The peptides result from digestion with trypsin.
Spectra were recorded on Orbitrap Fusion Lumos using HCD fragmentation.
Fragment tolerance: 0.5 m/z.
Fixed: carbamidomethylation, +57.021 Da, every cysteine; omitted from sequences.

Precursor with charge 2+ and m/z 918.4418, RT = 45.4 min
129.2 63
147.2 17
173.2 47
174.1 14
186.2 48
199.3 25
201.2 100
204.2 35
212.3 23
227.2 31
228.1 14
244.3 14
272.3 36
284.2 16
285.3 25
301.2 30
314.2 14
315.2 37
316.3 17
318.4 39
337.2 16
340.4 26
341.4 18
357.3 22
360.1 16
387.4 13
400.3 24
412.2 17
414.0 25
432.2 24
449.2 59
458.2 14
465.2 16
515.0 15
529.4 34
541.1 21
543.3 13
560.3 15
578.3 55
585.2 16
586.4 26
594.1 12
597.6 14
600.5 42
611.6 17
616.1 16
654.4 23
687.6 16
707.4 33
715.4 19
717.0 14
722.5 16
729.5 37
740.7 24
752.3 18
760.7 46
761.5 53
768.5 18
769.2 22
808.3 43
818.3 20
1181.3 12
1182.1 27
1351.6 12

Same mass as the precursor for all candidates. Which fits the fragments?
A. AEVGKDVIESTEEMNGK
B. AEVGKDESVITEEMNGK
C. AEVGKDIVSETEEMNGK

AEVGKDESVITEEMNGK (B).

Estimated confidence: 99%
Identified fragments: y1 = 147.2, y2 = 204.2, y3 = 318.4, y4 = 449.2, y5 = 578.3, y6 = 707.4, y7 = 808.3, y12 = 1351.6, y13++ = 740.7, y14++ = 769.2, b2 = 201.2, b4 = 357.3, b6 = 600.5, b7 = 729.5, b10++ = 515.0, y1-H2O = 129.2, y2-H2O = 186.2, y4-NH3 = 432.2, y5-H2O = 560.3, a2 = 173.2, a3 = 272.3